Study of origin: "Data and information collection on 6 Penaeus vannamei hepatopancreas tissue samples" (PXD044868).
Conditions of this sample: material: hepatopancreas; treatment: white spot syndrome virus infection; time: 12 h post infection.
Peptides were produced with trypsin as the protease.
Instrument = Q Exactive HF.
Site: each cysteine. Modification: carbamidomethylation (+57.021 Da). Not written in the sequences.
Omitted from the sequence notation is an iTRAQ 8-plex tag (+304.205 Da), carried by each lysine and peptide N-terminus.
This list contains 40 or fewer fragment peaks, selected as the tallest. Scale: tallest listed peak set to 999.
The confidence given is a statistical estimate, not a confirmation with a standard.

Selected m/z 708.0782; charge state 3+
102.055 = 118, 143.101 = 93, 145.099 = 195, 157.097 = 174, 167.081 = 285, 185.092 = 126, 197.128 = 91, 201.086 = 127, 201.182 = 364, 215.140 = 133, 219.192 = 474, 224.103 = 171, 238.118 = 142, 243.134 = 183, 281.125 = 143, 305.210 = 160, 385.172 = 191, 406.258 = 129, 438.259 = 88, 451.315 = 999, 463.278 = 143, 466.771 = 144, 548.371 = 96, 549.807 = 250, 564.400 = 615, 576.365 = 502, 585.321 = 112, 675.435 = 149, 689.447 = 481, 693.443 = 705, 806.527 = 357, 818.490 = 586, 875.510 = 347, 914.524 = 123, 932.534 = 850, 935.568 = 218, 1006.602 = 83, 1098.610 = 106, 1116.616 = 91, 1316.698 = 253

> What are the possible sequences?
TGLLEGGPSAEIELK
How sure: 99%

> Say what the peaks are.
Imm-E (102.06) | int(PS-CO) (157.10) | int(PS-H2O) (167.08) | int(PS) (185.09) | int(AE) (201.09) | int(LE-CO) (215.14) | int(LE) (243.13) | cleaved tag (305.21) | int(PSAE) (385.17) | b1+ (406.26) | y1+ (451.32) | b2+ (463.28) | a3+ (548.37) | y2+ (564.40) | b3+ (576.37) | y3-H2O+ (675.44) | b4+ (689.45) | y3+ (693.44) | y4+ (806.53) | b5+ (818.49) | b6+ (875.51) | b7-H2O+ (914.52) | b7+ (932.53) | y5+ (935.57) | y6+ (1006.60) | b9-H2O+ (1098.61) | b9+ (1116.62) | b11+ (1316.70)